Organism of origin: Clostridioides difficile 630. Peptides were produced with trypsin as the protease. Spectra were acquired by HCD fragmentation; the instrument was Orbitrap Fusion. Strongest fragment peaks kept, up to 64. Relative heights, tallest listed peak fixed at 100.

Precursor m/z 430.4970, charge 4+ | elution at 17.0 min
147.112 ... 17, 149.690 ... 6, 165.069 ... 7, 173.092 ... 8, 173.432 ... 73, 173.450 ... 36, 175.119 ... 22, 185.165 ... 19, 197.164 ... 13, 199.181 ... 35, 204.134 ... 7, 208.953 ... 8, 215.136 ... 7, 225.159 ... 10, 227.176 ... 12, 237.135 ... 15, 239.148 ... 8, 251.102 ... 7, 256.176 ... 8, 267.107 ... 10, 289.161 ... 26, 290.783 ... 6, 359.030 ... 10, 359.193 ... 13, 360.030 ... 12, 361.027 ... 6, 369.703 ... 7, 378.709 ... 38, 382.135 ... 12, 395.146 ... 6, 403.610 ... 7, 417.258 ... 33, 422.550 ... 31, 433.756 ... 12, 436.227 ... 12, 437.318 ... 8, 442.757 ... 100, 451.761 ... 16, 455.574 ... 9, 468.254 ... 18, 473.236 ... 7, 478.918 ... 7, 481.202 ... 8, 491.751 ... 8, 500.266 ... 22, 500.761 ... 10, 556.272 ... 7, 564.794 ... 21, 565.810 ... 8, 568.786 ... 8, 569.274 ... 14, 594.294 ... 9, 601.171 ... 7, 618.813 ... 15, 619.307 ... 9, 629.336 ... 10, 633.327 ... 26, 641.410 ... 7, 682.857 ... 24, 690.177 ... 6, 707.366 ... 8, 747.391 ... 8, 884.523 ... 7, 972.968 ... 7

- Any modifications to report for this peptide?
  Yes; deamidation on N7.

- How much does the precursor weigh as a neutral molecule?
  It comes to 1717.959 Da, via (m/z − 1.00728) × 4.

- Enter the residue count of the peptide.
  Its length is 14 residues.

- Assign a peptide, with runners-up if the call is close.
  KLIVHEN(deam)VRPDNRK
Certainty: confident
Could also be: -

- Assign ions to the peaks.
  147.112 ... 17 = y1, 149.690 ... 6 = ?, 165.069 ... 7 = ?, 173.092 ... 8 = ?, 173.432 ... 73 = ?, 173.450 ... 36 = ?, 175.119 ... 22 = ?, 185.165 ... 19 = ?, 197.164 ... 13 = ?, 199.181 ... 35 = ?, 204.134 ... 7 = ?, 208.953 ... 8 = ?, 215.136 ... 7 = ?, 225.159 ... 10 = b2-NH3, 227.176 ... 12 = ?, 237.135 ... 15 = ?, 239.148 ... 8 = ?, 251.102 ... 7 = ?, 256.176 ... 8 = ?, 267.107 ... 10 = ?, 289.161 ... 26 = ?, 290.783 ... 6 = ?, 359.030 ... 10 = ?, 359.193 ... 13 = ?, 360.030 ... 12 = ?, 361.027 ... 6 = ?, 369.703 ... 7 = ?, 378.709 ... 38 = ?, 382.135 ... 12 = internal-HEN(deam), 395.146 ... 6 = ?, 403.610 ... 7 = ?, 417.258 ... 33 = y3, 422.550 ... 31 = y10^3, 433.756 ... 12 = y7-H2O^2, 436.227 ... 12 = ?, 437.318 ... 8 = b4-NH3, 442.757 ... 100 = y7^2, 451.761 ... 16 = ?, 455.574 ... 9 = y11^3, 468.254 ... 18 = ?, 473.236 ... 7 = ?, 478.918 ... 7 = ?, 481.202 ... 8 = ?, 491.751 ... 8 = y8-NH3^2, 500.266 ... 22 = y8^2, 500.761 ... 10 = ?, 556.272 ... 7 = y9-NH3^2, 564.794 ... 21 = y9^2, 565.810 ... 8 = ?, 568.786 ... 8 = ?, 569.274 ... 14 = ?, 594.294 ... 9 = ?, 601.171 ... 7 = ?, 618.813 ... 15 = ?, 619.307 ... 9 = ?, 629.336 ... 10 = y5, 633.327 ... 26 = y10^2, 641.410 ... 7 = ?, 682.857 ... 24 = y11^2, 690.177 ... 6 = ?, 707.366 ... 8 = ?, 747.391 ... 8 = ?, 884.523 ... 7 = y7, 972.968 ... 7 = ?